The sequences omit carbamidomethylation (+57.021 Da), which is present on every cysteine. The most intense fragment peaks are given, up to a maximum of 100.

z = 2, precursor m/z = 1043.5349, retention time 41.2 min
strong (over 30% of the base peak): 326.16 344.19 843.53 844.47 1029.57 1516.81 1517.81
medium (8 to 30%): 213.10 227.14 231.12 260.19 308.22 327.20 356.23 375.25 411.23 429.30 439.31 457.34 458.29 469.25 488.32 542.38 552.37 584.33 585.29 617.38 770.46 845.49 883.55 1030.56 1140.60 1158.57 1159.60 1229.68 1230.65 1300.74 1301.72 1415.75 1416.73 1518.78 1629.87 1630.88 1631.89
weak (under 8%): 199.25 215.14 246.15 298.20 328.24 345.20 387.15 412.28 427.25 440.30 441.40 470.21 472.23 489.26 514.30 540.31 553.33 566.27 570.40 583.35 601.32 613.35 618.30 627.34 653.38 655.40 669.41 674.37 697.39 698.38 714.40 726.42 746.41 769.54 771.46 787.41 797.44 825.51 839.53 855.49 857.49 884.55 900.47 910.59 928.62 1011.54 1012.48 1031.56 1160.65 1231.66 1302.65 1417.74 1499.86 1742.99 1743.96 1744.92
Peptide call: ETIILTDAAEWPEEIDLK (prob. 99%)
Chemical formula: C94H148N20O33 | Calculated mass: 2085.0518 Da | Matched intensity: 69% | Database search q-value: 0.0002 | Measured neutral mass: 2085.055 Da
Peak assignments: {"260.19": "y2", "375.25": "y3", "488.32": "y4", "617.38": "y5", "746.41": "y6", "843.53": "y7", "1029.57": "y8", "1158.57": "y9", "1229.68": "y10", "1300.74": "y11", "1415.75": "y12", "1516.81": "y13", "1629.87": "y14", "1742.99": "y15", "231.12": "b2", "344.19": "b3", "457.34": "b4", "570.40": "b5", "857.49": "b8", "825.51": "y7-H2O", "1011.54": "y8-H2O", "1140.60": "y9-H2O", "1499.86": "y13-NH3", "213.10": "b2-H2O", "326.16": "b3-H2O", "439.31": "b4-H2O", "552.37": "b5-H2O", "653.38": "b6-H2O", "839.53": "b8-H2O", "910.59": "b9-H2O", "429.30": "a4", "542.38": "a5", "458.29": "b4+i", "489.26": "y4+i", "618.30": "y5+i", "844.47": "y7+i", "1030.56": "y8+i", "1159.60": "y9+i", "1230.65": "y10+i", "1301.72": "y11+i", "1416.73": "y12+i", "1517.81": "y13+i", "1630.88": "y14+i", "1743.96": "y15+i"}

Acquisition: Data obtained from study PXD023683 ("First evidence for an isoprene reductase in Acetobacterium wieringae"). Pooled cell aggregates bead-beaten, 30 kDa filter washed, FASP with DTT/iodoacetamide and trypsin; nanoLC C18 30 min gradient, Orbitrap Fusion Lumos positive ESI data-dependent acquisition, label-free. Sample conditions: organism: enrichment culture (Acetobacterium wieringae and Comamonas sp.); material: cells; medium: H2/bicarbonate minimal medium; treatment: isoprene; time: 10 days. The proteins underwent trypsin digestion. Fragmentation was carried out by HCD, with Orbitrap Fusion Lumos as the instrument. Fragment tolerance: 0.5 m/z.